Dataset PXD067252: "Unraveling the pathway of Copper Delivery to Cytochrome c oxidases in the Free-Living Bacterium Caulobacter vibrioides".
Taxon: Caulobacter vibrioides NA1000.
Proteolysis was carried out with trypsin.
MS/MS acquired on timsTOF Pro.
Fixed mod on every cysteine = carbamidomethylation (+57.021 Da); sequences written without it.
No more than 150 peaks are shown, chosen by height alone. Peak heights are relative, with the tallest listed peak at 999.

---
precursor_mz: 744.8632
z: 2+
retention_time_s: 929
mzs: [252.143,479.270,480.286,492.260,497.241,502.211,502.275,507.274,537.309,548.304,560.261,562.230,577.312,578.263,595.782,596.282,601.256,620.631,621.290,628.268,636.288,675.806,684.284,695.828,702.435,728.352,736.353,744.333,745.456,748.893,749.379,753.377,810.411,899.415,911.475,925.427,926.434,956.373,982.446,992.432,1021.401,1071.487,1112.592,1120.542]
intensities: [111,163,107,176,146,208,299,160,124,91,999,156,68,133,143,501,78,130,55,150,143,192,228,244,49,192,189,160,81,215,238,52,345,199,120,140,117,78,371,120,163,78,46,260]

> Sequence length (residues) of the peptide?
A total of 15 residues.

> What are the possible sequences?
VQAAHGDGYVGGTTR
Reliability: almost certain
Close rivals: n/a

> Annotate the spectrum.
- a5, 479.27
- b5, 507.27
- y11^2, 560.26
- y12^2, 595.78
- p-17^2, 736.35
- y7, 753.38
- y8, 810.41
- b9, 899.42
- y9, 925.43
- y9 isotope, 926.43
- y10, 982.45

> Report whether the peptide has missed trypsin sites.
None.